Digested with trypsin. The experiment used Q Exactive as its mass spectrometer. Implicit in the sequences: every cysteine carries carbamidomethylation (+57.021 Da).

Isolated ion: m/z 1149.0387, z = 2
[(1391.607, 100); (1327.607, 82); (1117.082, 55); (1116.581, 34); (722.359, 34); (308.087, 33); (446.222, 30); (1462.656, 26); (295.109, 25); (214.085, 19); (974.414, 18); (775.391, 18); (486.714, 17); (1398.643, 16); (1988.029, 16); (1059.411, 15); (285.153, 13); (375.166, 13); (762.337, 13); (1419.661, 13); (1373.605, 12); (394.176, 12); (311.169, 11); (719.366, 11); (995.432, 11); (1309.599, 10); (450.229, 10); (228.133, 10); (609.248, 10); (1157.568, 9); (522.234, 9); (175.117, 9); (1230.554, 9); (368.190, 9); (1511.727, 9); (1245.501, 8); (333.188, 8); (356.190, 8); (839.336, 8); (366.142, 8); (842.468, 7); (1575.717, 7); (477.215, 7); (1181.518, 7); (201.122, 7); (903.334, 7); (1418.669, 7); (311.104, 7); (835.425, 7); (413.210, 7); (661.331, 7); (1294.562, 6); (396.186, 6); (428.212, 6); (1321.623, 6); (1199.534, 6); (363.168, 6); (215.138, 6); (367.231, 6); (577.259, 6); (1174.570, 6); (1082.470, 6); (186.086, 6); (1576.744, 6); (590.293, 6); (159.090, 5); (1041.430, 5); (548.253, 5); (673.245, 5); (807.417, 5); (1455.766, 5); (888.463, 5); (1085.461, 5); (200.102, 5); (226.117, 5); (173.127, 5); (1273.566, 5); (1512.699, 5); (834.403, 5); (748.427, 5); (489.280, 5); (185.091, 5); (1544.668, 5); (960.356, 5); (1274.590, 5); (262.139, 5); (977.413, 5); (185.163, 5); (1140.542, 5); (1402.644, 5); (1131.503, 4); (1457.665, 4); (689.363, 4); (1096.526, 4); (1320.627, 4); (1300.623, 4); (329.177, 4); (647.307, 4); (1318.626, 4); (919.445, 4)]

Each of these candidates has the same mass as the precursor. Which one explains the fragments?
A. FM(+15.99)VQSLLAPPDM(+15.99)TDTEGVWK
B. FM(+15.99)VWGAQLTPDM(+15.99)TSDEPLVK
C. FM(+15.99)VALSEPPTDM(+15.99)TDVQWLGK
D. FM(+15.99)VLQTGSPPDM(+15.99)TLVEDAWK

FM(+15.99)VQSLLAPPDM(+15.99)TDTEGVWK, labeled A. How many b and y ions match? 14 for A, 3 for B, 3 for C and 4 for D.

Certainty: 0.90
Labelled peaks:
m/z 159.090: imm. W
m/z 295.109: b_2
m/z 311.169: internal-QSL-H2O
m/z 329.177: internal-QSL
m/z 333.188: y_2
m/z 375.166: internal-M(+15.99)VQ
m/z 394.176: b_3
m/z 489.280: y_4
m/z 522.234: b_4
m/z 673.245: internal-PPDM(+15.99)TD
m/z 719.366: y_6
m/z 722.359: b_6
m/z 834.403: y_7
m/z 835.425: b_7
m/z 842.468: b_8-CH4SO
m/z 888.463: b_8-H2O
m/z 1082.470: y_9
m/z 1140.542: parent-NH3²⁺
m/z 1230.554: y_11-CH4SO
m/z 1294.562: y_11
m/z 1327.607: y_12-CH4SO
m/z 1373.605: y_12-H2O
m/z 1391.607: y_12
m/z 1398.643: y_13-CH4SO
m/z 1462.656: y_13
m/z 1511.727: y_14-CH4SO
m/z 1575.717: y_14